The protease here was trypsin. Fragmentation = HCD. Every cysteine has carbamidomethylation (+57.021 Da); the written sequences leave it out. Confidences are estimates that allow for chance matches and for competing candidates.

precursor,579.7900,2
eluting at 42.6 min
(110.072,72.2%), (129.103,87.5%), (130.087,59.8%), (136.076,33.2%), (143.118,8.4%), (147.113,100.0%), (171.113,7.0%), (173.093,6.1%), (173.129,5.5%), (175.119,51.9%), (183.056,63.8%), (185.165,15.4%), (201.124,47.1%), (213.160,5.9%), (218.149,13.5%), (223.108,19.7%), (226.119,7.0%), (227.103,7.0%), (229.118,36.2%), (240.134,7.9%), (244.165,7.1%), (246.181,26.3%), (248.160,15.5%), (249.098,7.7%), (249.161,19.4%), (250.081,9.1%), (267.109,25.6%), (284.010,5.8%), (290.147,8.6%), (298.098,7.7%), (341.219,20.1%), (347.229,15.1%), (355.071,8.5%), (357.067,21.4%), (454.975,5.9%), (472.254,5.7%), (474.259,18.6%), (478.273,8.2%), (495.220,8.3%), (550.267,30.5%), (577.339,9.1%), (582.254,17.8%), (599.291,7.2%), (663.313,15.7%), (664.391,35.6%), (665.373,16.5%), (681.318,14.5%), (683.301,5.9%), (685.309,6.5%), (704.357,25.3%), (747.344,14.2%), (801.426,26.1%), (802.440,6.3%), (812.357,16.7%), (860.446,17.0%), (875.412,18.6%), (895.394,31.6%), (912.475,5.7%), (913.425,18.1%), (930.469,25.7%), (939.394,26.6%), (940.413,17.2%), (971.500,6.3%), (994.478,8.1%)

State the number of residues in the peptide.
Its length is 10 residues.

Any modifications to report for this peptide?
None to report.

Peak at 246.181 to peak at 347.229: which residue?
The observed gap, 101.048, agrees with the residue mass of threonine (T), 101.048.

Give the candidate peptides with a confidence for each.
1) VEEHSVMTVK - 90%

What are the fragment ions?
110.072  immonium H
129.103  y1-H2O
130.087  y1-NH3
147.113  y1
201.124  a2
229.118  b2
246.181  y2
249.098  internal EH-H2O
267.109  internal EH
347.229  y3
478.273  y4
495.220  b4
577.339  y5
582.254  b5
663.313  b6-H2O
681.318  b6
801.426  y7
812.357  b7
895.394  b8-H2O
912.475  y8-H2O
913.425  b8
930.469  y8
994.478  b9-H2O

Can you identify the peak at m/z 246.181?
That's y2 at m/z 246.181, in other words the last 2 residues (VK), charge 1+.

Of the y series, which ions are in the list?
y1, y2, y3, y4, y5, y7 and y8.

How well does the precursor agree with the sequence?
The expected m/z is 579.7948, making the error -8.3 ppm.